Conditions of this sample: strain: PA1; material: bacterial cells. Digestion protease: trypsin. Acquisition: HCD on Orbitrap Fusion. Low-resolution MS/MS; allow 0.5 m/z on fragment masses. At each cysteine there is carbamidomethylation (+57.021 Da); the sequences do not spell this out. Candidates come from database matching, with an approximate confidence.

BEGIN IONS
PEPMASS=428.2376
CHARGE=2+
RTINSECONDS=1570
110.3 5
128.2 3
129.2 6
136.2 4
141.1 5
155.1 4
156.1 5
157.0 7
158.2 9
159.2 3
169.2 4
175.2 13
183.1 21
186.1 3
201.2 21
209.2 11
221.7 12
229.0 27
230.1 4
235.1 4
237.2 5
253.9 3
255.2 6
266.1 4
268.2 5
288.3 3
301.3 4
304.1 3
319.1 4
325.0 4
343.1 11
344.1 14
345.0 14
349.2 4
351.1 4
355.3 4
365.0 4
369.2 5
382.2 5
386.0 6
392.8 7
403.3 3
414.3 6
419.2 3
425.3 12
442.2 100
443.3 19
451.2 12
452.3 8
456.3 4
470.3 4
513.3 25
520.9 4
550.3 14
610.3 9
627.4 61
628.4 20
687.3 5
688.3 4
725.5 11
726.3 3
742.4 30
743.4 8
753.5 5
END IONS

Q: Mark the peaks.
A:
158.2 y1-NH3
175.2 y1
201.2 a2
221.7 y4(2+)
229.0 b2
288.3 y2
343.1 b3
414.3 b4
425.3 y4-NH3
442.2 y4
443.3 y4 13C
513.3 y5
550.3 b6-H2O
610.3 y6-NH3
627.4 y6
628.4 y6 13C
742.4 y7
743.4 y7 13C

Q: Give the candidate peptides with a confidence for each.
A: LDNAPGLR
Chance of being right: 99%

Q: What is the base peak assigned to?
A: At m/z 442.2 the ion is y4, which denotes the last 4 residues (PGLR), charge 1+.

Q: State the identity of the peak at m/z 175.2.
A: The ion at m/z 175.2 is y1, corresponding to the last residue (R), charge 1+.